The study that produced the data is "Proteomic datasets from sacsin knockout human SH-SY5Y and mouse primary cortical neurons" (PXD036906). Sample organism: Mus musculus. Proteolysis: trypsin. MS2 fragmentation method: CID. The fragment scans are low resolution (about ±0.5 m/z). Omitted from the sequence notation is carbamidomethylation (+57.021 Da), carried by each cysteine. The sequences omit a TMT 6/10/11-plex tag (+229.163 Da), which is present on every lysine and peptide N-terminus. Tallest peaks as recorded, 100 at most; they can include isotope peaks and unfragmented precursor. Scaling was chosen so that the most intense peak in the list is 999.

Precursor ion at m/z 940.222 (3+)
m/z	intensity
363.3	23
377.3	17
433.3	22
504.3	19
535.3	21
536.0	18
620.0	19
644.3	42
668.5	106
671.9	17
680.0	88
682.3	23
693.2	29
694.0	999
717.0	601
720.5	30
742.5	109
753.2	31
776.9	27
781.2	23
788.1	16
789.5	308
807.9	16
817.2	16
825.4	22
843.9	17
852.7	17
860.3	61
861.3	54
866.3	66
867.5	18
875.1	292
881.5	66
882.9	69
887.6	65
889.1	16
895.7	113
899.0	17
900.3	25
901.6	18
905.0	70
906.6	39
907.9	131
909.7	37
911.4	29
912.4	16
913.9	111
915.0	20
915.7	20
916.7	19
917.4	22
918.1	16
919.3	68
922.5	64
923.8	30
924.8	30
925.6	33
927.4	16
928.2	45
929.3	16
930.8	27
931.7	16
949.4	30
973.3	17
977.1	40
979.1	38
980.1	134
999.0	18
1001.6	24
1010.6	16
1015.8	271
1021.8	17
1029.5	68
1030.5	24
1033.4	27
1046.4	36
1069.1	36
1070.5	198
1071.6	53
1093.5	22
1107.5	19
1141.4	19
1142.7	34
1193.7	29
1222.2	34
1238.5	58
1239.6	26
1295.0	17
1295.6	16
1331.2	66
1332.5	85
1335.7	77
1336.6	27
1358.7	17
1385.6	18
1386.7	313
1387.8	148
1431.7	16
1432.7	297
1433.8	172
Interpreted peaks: 694.0 = b8++, 717.0 = y13++, 1386.7 = b8, 789.5 = y6, 1432.7 = y13, 875.1 = b12++, 1015.8 = b15++, 1070.5 = y9, 1433.8 = y13 iso1, 1387.8 = b8 iso1, 980.1 = b14++, 895.7 = y14++, 742.5 = b9++, 668.5 = y12++, 1335.7 = y12, 1029.5 = b7, 866.3 = b6, 860.3 = y7, 1238.5 = y11, 1071.6 = y9 iso1, 977.1 = y15++, 1069.1 = y17++, 1142.7 = y18++, 753.2 = b5, 1336.6 = y12 iso1, 1239.6 = y11 iso1, 1030.5 = b7 iso1, 682.3 = b4, 433.3 = y2, 535.3 = b3, 867.5 = b6 iso1
Candidate sequences:
- FGTFALYKPPPAPLAPSTAGK	99%
PTMs: only the fixed ones; Formula: C127[13C]12H215N26[15N]3O32; Calculated monoisotopic mass: 2817.6402 Da; Backbone bonds with an ion: 12 of 20